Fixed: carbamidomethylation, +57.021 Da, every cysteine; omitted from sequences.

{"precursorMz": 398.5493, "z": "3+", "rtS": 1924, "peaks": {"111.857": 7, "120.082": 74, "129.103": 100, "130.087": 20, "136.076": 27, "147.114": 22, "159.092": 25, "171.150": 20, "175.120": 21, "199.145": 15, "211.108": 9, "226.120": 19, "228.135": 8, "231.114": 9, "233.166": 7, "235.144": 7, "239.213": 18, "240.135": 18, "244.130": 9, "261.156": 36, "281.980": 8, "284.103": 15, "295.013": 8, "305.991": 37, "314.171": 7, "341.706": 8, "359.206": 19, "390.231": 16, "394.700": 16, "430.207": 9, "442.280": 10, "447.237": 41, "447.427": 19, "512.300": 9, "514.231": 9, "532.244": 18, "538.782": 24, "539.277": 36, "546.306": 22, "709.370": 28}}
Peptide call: VQEKYVWNK (high, 99%)
Molecular formula: C56H84N14O15
Error: +1.7 ppm
Share of listed intensity explained: 50%
Bonds covered: 6 of 8
Taxon: Homo sapiens
Observed mass: 1192.626 Da
Assigned peaks:
129.103  y1-18
130.087  y1-17
136.076  Imm-Y
147.114  y1
159.092  Imm-W
211.108  b2-17
228.135  b2
244.130  y2-17
261.156  y2
430.207  y3-17
447.237  y3
538.782  y8-18(2+)
539.277  y8-17(2+)
546.306  y4
709.370  y5

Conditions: The sample is from Homo sapiens. Enzyme: trypsin. Ions fragmented via HCD.